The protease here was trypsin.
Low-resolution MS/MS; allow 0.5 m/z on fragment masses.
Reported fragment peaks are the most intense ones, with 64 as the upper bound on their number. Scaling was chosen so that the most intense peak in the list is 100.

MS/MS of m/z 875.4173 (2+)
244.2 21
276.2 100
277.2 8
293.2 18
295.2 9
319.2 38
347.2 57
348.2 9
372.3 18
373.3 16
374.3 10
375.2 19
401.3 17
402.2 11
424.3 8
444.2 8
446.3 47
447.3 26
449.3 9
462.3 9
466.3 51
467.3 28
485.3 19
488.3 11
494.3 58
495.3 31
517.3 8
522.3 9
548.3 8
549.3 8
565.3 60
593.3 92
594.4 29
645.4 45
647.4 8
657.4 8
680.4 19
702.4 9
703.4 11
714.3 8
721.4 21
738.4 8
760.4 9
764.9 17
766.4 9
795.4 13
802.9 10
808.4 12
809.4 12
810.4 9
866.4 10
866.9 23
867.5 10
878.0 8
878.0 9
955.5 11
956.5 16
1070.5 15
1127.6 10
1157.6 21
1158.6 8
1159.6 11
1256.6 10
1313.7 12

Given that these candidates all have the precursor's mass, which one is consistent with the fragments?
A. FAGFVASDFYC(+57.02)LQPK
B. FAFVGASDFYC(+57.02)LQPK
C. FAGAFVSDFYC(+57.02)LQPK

C, namely FAGAFVSDFYC(+57.02)LQPK. Totals of matched b and y ions: 14 for A, 13 for B and 17 for C.

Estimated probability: 0.99
Labelled peaks: 276.2 = b3 | 593.3 = b6 | 565.3 = a6 | 494.3 = b5 | 347.2 = b4 | 466.3 = a5 | 645.4 = y5 | 319.2 = a4 | 594.4 = b6 iso1 | 1157.6 = y9 | 244.2 = y2 | 485.3 = y4 | 680.4 = b7 | 372.3 = y3 | 1070.5 = y8 | 795.4 = b8 | 808.4 = y6 | 955.5 = y7 | 866.4 = precursor-H2O++ | 1256.6 = y10 | 766.4 = y13++ | 702.4 = y11++ | 1158.6 = y9 iso1